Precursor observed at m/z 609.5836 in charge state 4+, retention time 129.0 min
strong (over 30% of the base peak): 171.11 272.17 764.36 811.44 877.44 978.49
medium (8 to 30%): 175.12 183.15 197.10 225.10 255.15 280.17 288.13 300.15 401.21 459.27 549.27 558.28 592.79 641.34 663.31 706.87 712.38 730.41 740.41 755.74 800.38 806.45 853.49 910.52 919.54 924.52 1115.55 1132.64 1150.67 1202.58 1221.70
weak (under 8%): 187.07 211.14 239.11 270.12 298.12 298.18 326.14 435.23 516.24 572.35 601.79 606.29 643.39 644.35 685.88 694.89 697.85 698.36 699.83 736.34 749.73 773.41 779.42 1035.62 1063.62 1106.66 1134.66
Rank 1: VAAQLRGDVLPLSHTITFDEPR
Match confidence: 99%
Mass error: +3.5 ppm | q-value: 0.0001 | Protein match: Large ribosomal subunit protein eL13 (rpl-13, P91128) | Species: Caenorhabditis elegans
Fragment matches: {"175.12": "y1", "272.17": "y2", "401.21": "y3", "516.24": "y4", "663.31": "y5", "764.36": "y6", "877.44": "y7", "978.49": "y8", "1115.55": "y9", "558.28": "y9²⁺", "1202.58": "y10", "601.79": "y10²⁺", "706.87": "y12²⁺", "755.74": "y20³⁺", "779.42": "y21³⁺", "171.11": "b2", "811.44": "b8", "910.52": "b9", "255.15": "y2-NH3", "549.27": "y9-H2O²⁺", "592.79": "y10-H2O²⁺", "697.85": "y12-H2O²⁺", "698.36": "y12-NH3²⁺", "183.15": "int(LP-CO)", "197.10": "int(SH-CO)", "211.14": "int(LP)", "225.10": "int(SH)", "239.11": "int(HT)", "280.17": "int(PLS-H2O)", "298.18": "int(PLS)", "326.14": "int(SHT)", "435.23": "int(PLSH)"}
Probable second peptide in the scan: DAIIYALGVGAR (2+, m/z 609.85): b2 187.07, b3 300.15, y5 459.27, y6 572.35, y7 643.39, y8 806.45, y9 919.54

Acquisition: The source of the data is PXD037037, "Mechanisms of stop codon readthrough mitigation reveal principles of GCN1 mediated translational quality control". Species listed for the study: Caenorhabditis elegans and Homo sapiens. The peptides come from proteins digested with trypsin. Spectra were acquired by HCD fragmentation; the instrument was Q Exactive HF.